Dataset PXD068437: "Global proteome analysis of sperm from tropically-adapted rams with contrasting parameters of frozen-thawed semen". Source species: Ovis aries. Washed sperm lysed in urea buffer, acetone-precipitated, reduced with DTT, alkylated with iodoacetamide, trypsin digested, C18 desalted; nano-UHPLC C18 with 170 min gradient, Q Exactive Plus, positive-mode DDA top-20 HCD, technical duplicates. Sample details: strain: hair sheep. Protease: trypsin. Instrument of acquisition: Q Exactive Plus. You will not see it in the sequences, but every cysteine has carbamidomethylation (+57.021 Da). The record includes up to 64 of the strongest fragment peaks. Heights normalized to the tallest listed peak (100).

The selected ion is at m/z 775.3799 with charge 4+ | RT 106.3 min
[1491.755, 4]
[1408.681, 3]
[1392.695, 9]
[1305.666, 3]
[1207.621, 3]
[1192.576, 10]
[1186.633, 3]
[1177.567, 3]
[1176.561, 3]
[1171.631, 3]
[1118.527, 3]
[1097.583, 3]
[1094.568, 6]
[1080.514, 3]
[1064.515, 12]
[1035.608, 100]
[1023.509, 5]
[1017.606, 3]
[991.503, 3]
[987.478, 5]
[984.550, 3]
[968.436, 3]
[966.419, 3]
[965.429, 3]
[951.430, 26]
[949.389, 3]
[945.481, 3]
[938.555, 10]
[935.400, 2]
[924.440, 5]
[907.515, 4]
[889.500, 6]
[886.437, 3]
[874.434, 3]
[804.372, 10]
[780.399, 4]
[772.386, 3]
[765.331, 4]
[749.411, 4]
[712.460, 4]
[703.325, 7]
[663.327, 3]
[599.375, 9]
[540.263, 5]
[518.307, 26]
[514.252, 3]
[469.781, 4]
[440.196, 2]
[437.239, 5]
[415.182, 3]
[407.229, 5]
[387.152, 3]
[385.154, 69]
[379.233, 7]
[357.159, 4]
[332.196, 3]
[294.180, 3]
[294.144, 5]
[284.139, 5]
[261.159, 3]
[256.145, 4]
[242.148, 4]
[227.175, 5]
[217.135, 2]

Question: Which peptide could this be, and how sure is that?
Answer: IIGGQDAAHGAWPWM(+15.99)VSLQIFTYHNNR (good)

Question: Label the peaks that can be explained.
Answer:
  951.430 y7
  1064.515 y8
  804.372 y6
  1192.576 y9
  1392.695 y11
  703.325 y5
  540.263 y4
  227.175 b2
  1491.755 y12
  1177.567 b12
  991.503 b11
  1305.666 y10
  1118.527 y18(2+)

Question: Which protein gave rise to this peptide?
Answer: Acrosin (ACR, Q9GL10), residues 40 to 66 (other genes whose proteins hold it: 1).

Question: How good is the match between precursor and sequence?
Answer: Since the calculated m/z is 775.3818, the error works out to -2.5 ppm.

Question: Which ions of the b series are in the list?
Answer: b2, b11 and b12.

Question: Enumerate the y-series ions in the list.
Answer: y4, y5, y6, y7, y8, y9, y10, y11, y12 and y18.